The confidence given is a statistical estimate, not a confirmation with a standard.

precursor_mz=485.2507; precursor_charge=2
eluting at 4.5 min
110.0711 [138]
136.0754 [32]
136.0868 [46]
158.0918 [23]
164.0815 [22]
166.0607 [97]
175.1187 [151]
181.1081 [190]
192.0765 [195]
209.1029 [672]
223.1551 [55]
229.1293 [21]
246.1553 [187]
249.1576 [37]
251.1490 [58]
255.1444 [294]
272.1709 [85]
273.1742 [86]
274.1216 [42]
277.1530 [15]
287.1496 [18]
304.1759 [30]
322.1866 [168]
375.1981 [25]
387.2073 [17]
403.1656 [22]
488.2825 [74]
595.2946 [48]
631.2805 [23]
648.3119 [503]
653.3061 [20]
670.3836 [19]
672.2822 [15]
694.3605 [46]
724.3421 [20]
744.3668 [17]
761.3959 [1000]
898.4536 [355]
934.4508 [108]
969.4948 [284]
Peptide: AHLC[+57.0215]LEAR (0.99)
Explained intensity: 78% | Order taken from the database: none
Fragment assignments: {"y1": 175.12, "y2": 246.16, "y3": 375.20, "y4": 488.28, "y5": 648.31, "y6": 761.40, "y7": 898.45, "b2": 209.10, "b3": 322.19, "b5": 595.29, "b6": 724.34, "y1-NH3": 158.09, "y2-NH3": 229.13, "y5-NH3": 631.28, "y6-NH3": 744.37, "b3-H2O": 304.18, "a2": 181.11, "parent": 969.49, "int. HL-CO": 223.16, "int. HL": 251.15, "int. LC[+57.0215]": 274.12, "int. LC[+57.0215]L": 387.21, "int. C[+57.0215]LE": 403.17, "immonium H": 110.07}

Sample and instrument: The study provides deep proteomes of cell line models used in SARS-CoV-2 research (Calu-3, Caco-2, ACE2-transfected A549, Vero E6) and follows proteome changes upon SARS-CoV-2 infection of Vero E6 cells. It also builds spectral libraries for DIA and PRM assays of viral proteins. Sample conditions: material: cells. The protease here was trypsin. Instrument | Orbitrap Fusion Lumos.